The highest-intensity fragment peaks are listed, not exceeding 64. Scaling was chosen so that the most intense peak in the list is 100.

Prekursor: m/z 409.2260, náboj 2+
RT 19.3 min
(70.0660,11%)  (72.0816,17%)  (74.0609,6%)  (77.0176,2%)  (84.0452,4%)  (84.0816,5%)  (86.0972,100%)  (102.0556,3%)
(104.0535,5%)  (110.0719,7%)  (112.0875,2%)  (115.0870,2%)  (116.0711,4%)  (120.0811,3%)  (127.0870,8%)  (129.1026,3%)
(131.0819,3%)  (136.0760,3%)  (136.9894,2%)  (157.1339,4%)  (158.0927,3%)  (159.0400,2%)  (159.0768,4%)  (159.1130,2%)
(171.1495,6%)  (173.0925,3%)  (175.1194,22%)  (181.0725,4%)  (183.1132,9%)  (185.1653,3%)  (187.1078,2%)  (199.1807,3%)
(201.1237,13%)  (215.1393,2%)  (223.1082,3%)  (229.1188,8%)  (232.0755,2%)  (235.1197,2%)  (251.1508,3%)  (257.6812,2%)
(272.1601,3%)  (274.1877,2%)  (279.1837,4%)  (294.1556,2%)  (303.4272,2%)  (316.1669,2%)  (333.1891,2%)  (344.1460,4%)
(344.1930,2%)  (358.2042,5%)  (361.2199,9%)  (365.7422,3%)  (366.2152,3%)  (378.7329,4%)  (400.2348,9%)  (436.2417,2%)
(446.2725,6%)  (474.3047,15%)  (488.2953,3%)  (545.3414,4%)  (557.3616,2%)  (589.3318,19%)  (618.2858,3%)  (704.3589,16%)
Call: LDDLSVR, probability 99%
Precursor error: +4.1 ppm
Bond coverage: 6 of 6
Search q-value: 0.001
Protein match: Putative Tol-Pal system protein YbgF (NITINOP_1950, A0A0S4KUX2)
Location: 74-80
Order not fixed by the main ion series: none
Fragment assignments: imm L/I (86.0972), y1 (175.1194), y5 (589.3318), imm V (72.0816), y6 (704.3589), y4 (474.3047), a2 (201.1237), y3 (361.2199), b2 (229.1188), b3 (344.1460), y1-NH3 (158.0927), imm R-NH3 (112.0875), int(SV) (187.1078), y2 (274.1877), y3-NH3 (344.1930), int(SV-CO) (159.1130)

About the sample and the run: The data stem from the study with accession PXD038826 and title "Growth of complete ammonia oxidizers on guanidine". The sample was obtained from Candidatus Nitrospira inopinata. Digested with trypsin. Instrument and fragmentation method: Q Exactive HF, HCD.